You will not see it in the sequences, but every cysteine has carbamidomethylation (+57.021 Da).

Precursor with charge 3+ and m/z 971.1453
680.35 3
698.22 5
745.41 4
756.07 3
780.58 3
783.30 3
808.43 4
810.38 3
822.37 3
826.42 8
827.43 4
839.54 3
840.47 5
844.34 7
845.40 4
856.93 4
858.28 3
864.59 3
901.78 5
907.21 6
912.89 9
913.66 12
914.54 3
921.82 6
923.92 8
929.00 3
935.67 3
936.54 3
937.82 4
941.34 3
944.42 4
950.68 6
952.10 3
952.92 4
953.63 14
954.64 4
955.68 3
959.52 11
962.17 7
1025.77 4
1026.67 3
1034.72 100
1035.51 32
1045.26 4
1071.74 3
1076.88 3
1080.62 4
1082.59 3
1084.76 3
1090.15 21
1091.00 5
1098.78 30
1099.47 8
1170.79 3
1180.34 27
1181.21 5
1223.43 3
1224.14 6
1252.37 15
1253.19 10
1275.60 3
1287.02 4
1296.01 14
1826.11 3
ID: SSFSGSYQPEENVQEETVIKETVVPK (prob. 0.90)
PTMs: none | Formula: C127H199N31O47 | Matched intensity: 44% | Backbone bonds with an ion: 7 of 25 | Residues the ladder does not order: S1-F3, G5-S6, P9-E11, N12-V18, I19-K26
Ions assigned:
* 913.66 = y(8)
* 856.93 = y(15)²⁺
* 1034.72 = y(18)²⁺ +PEE
* 1098.78 = y(19)²⁺ +Q
* 1180.34 = y(20)²⁺ +Y
* 1252.37 = y(22)²⁺ +GS
* 1296.01 = y(23)²⁺ +S
* 844.34 = b(8)
* 912.89 = y(16)-H2O²⁺ or y(16)-NH3²⁺
* 845.40 = b(8) isotope
* 914.54 = y(8) isotope

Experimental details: The sample under study is from Magallana gigas. Experimental condition: material: gill mitochondria; extract: phosphoprotein-enriched mitochondrial proteins. Digestion: trypsin. Fragments were measured at unit resolution, so match them within 0.5 m/z.